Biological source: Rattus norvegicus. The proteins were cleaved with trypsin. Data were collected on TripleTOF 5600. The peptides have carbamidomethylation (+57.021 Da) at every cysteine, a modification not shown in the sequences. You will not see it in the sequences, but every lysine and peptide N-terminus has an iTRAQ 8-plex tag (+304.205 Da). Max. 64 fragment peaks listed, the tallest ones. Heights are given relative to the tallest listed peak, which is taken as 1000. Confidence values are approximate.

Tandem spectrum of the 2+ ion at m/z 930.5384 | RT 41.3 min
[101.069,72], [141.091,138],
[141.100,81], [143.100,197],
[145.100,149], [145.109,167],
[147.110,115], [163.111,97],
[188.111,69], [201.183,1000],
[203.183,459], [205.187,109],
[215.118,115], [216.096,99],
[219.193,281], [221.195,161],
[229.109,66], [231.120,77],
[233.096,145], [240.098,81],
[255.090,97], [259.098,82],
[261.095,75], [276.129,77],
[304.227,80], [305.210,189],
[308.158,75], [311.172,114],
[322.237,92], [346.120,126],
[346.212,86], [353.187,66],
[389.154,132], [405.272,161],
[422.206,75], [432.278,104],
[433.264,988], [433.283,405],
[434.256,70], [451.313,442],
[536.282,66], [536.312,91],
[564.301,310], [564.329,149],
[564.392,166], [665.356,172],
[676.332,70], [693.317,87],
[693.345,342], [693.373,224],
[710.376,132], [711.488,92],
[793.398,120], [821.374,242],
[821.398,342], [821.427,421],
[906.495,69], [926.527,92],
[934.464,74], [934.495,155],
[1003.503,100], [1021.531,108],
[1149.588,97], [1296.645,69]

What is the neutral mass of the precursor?
Computed: 1859.062 Da. Method: (m/z − 1.00728) × 2.

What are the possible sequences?
QMEQISQFLK, 99%

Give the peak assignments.
433.264: b1, 451.313: y1, 821.398: b4, 693.345: b3, 564.301: b2, 305.210: cleaved tag, 665.356: a3, 564.392: y2, 405.272: a1, 934.495: b5, 1021.531: b6, 1003.503: b6-H2O, 1149.588: b7, 536.312: a2, 101.069: imm Q, 676.332: b3-NH3, 1296.645: b8, 906.495: a5

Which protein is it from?
Transgelin-3 (Tagln3, P37805), residues 89 to 98.

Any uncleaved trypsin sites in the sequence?
No missed sites.

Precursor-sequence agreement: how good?
The error is +10.0 ppm, given a calculated m/z of 930.5291.